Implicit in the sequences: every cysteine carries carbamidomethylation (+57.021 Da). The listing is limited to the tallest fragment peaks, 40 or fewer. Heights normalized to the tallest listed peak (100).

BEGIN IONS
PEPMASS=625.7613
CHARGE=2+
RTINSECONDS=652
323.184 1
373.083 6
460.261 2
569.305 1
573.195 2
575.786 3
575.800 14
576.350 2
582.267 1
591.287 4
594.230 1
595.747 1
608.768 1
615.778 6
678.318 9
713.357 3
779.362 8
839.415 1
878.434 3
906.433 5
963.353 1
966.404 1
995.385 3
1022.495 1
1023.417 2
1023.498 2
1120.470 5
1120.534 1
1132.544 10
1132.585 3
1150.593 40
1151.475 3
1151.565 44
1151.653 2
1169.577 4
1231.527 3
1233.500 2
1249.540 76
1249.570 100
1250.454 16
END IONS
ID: Y(ph)EVTSGGGGTSR
Probability: 70%
Competing matches: YEVT(ph)SGGGGTSR (15%)
Taxon: Homo sapiens
Precursor neutral mass: 1249.508 Da
What each peak is, taking the likeliest candidate:
m/z 678.318: y8
m/z 779.362: y9
m/z 373.083: b2
m/z 591.287: y7
m/z 878.434: y10
m/z 573.195: b4

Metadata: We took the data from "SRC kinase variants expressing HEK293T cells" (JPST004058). The biological material was derived from Homo sapiens. Experimental condition: strain: HEK293T; material: cell lysate; extract: TiO2 phosphopeptide enrichment. The peptides come from proteins digested with trypsin.